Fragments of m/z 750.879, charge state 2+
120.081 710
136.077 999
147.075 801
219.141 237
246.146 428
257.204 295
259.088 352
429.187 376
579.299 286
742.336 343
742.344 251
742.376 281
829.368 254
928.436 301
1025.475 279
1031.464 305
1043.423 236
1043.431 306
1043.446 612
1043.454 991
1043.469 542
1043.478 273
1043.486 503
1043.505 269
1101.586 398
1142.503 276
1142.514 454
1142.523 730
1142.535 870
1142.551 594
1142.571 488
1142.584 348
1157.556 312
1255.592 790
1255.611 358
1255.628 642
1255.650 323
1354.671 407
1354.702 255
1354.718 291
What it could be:
- DVVQHYWDVLVQ - firm
Theoretical neutral mass: 1499.7409 Da | Intensity explained: 37% | Bond coverage: 7 of 11 | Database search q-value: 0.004 | From protein: Lysosome-associated membrane glycoprotein 2 (LAMP2, P13473) | Protein's organism: Homo sapiens | Precursor neutral mass: 1499.743 Da | Residues the ladder does not order: D1-H5
Peak assignments: 136.077 = Imm-Y; 147.075 = y1+; 246.146 = y2+; 429.187 = QHY internal; 579.299 = b5+; 742.344 = b6+; 742.376 = precursor-NH3++; 928.436 = b7+; 1025.475 = b8-H2O+; 1043.454 = b8+; 1142.523 = b9+; 1255.611 = b10+; 1354.671 = b11+

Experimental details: The biological source of the sample is Homo sapiens. Recorded for this sample: run type: fraction series; strain: IHW09004; material: HLA-homozygous B lymphoblastoid cells; medium: RPMI with 15% fetal bovine serum and sodium pyruvate; extract: HLA-DQ-bound peptides (SPVL3 antibody affinity eluate); fraction: RP-HPLC fraction 25. The spectra come from peptides that were not subjected to protease digestion. The instrument was TripleTOF 5600.